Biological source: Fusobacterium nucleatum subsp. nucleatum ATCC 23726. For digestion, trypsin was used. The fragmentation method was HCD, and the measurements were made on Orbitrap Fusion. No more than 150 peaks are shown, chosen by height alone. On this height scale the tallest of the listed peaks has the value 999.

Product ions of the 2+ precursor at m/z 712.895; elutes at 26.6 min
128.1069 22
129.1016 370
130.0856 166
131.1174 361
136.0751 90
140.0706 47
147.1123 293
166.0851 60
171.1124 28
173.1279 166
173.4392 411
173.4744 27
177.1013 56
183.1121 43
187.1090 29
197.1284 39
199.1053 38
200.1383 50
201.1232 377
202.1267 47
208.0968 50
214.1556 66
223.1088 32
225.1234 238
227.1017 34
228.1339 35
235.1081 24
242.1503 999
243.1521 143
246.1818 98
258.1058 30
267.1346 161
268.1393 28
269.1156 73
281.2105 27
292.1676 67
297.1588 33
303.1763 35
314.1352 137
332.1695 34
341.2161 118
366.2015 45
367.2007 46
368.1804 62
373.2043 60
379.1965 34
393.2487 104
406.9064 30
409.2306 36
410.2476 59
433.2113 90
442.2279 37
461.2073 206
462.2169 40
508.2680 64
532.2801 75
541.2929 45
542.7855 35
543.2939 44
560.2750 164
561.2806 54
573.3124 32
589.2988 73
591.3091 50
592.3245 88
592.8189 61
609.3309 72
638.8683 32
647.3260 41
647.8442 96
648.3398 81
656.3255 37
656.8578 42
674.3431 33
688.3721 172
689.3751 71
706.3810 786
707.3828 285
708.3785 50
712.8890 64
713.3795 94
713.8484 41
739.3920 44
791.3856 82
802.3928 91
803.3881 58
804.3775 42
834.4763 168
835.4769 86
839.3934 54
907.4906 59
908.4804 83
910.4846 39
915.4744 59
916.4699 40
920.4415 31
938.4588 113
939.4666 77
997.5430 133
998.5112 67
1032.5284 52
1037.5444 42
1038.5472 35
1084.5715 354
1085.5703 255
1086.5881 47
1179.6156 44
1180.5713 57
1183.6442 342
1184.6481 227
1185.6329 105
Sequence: LQVSYKPTDFVK (prob. 99%)
Molecular formula: C67H105N15O19
Calculated mass: 1423.7711 Da
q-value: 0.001
From protein: Major outer membrane protein (HMPREF0397_1003, D5RCR8)
Residues: 320-331
Taxon: Fusobacterium nucleatum
Specificity: one end was not made by the enzyme
Matched peaks: 147.1123 (y1); 246.1818 (y2); 393.2487 (y3); 508.2680 (y4); 609.3309 (y5); 706.3810 (y6); 834.4763 (y7); 997.5430 (y8); 1084.5715 (y9); 542.7855 (y9 2+); 1183.6442 (y10); 592.3245 (y10 2+); 242.1503 (b2); 341.2161 (b3); 591.3091 (b5); 1032.5284 (b9); 1179.6156 (b10); 129.1016 (y1-H2O); 130.0856 (y1-NH3); 688.3721 (y6-H2O); 409.2306 (y7-NH3 2+); 647.8442 (y11-NH3 2+); 225.1234 (b2-NH3); 410.2476 (b4-H2O); 573.3124 (b5-H2O); 214.1556 (a2); 187.1090 (int(VS)); 200.1383 (int(QV-CO)); 228.1339 (int(QV)); 292.1676 (int(YK)); 314.1352 (int(PTD)); 379.1965 (int(SYK)); 442.2279 (int(KPTD)); 461.2073 (int(PTDF)); 560.2750 (int(PTDFV)); 136.0751 (imm Y); 243.1521 (b2 13C); 561.2806 (int(PTDFV) 13C); 648.3398 (y11-NH3 2+ 13C); 689.3751 (y6-H2O 13C); 707.3828 (y6 13C); 835.4769 (y7 13C); 1085.5703 (y9 13C); 1184.6481 (y10 13C)